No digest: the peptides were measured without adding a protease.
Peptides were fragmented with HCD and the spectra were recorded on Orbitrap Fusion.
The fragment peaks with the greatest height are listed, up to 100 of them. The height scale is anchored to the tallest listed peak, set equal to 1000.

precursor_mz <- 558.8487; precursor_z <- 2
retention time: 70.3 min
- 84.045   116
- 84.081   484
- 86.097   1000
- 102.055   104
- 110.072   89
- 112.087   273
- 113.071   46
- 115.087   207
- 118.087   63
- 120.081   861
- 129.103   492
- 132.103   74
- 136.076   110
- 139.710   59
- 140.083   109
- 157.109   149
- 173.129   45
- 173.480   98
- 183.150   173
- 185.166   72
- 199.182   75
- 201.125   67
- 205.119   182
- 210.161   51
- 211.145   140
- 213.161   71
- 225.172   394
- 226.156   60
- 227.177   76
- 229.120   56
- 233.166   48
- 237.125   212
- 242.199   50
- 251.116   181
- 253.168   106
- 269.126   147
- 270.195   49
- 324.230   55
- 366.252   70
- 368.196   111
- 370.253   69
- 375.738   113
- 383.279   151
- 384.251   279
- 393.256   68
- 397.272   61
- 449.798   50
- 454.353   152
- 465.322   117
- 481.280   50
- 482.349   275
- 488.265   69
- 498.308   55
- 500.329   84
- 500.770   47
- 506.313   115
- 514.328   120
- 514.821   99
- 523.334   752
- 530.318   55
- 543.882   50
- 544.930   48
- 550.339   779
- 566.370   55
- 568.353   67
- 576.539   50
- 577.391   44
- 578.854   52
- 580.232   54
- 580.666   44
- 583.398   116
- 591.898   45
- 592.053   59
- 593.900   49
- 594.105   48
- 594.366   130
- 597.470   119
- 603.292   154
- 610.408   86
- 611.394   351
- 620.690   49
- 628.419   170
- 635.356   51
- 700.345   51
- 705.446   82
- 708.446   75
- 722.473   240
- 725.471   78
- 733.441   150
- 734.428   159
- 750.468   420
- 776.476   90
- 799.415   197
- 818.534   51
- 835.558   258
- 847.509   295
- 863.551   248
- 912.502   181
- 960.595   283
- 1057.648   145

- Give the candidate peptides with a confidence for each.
  * RLLVERIFA [99%]

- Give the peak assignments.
  84.045 is immonium E-H2O, 86.097 is immonium L/I, 102.055 is immonium E, 112.087 is immonium R-NH3, 120.081 is immonium F, 185.166 is LV-CO internal, 199.182 is LL-CO internal, 201.125 is VE-CO internal, 213.161 is LV internal, 227.177 is LL internal, 229.120 is VE internal, 233.166 is b4-NH3^2, 237.125 is y2, 242.199 is a2, 253.168 is b2-NH3, 270.195 is b2, 366.252 is b3-NH3, 375.738 is b6-NH3^2, 383.279 is b3, 384.251 is b6^2, 454.353 is a4, 465.322 is b4-NH3, 482.349 is b4, 498.308 is LVER internal, 506.313 is y4, 514.328 is b8^2, 550.339 is precursor-NH3^2, 583.398 is a5, 594.366 is b5-NH3, 611.394 is b5, 635.356 is y5, 734.428 is y6, 750.468 is b6-NH3, 847.509 is y7, 863.551 is b7-NH3, 960.595 is y8